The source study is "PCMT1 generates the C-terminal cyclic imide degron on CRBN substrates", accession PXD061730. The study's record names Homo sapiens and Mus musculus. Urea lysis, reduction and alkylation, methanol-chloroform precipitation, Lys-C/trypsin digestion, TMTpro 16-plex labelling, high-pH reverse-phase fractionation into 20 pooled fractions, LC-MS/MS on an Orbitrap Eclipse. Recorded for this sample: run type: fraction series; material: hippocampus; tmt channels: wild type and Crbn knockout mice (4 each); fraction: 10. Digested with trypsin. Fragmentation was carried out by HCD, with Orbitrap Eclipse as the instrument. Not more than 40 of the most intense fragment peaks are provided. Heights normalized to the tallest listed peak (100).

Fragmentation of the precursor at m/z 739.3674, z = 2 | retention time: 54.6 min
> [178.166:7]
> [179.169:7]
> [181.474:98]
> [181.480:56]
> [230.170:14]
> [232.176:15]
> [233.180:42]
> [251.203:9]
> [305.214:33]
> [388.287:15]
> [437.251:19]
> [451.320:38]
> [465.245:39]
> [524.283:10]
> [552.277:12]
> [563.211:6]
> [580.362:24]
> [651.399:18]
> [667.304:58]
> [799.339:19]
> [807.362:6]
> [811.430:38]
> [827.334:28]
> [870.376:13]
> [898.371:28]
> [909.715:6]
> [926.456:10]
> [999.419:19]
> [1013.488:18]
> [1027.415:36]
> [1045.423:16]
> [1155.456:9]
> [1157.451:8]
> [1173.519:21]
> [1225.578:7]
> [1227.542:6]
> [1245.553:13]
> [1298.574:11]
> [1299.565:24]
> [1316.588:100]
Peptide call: (+304.21)-C(+57.02)SDC(+57.02)AEK(+304.21), 99%
Mods: a TMTpro tag on the N-terminus, carbamidomethylation on C1, carbamidomethylation on C4 and a TMTpro tag on K7
Chemical formula: C47[13C]14H102N12[15N]4O21S2
Calculated monoisotopic mass: 1476.7198 Da
Precursor mass error: +0.3 ppm
Share of listed intensity explained: 48%
Bonds covered: 6 of 6
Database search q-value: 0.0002
From protein: Short transient receptor potential channel 3 (Trpc3, Q9QZC1)
Residues: 258-264
Stretches of unproven order: none
Peak identities: {"y1": 451.320, "y2": 580.362, "y3": 651.399, "y4": 811.430, "y5": 926.456, "y6": 1013.488, "b1": 465.245, "b2": 552.277, "b3": 667.304, "b4": 827.334, "b5": 898.371, "b6": 1027.415, "a1": 437.251, "a2": 524.283, "a4": 799.339, "a5": 870.376, "a6": 999.419, "cleaved tag": 305.214}